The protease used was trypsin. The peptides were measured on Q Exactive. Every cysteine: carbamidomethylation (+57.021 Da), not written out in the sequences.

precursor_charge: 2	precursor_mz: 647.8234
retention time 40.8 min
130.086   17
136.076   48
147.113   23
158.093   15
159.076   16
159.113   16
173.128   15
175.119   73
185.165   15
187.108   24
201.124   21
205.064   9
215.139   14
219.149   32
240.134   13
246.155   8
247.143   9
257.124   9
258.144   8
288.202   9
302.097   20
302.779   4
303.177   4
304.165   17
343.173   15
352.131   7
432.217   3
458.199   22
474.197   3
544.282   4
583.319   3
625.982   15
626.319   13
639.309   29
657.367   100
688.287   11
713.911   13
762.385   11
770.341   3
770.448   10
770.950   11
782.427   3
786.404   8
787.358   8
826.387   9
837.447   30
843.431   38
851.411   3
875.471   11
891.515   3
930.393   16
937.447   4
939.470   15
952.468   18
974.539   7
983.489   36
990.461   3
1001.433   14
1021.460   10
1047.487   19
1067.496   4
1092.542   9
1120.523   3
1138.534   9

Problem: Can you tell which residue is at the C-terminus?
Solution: R, that is, arginine.

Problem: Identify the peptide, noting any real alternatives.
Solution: RAN(deam)N(deam)TEVFSVR (confident, 99%)

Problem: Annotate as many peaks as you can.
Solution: 158.093 is y1-NH3 | 175.119 is y1 | 302.097 is internal AN(deam)N(deam) | 343.173 is b3 | 458.199 is b4 | 639.309 is precursor-NH3++ | 688.287 is b6 | 787.358 is b7 | 837.447 is y7 | 952.468 is y8 | 1021.460 is b9 | 1067.496 is y9 | 1120.523 is b10 | 1138.534 is y10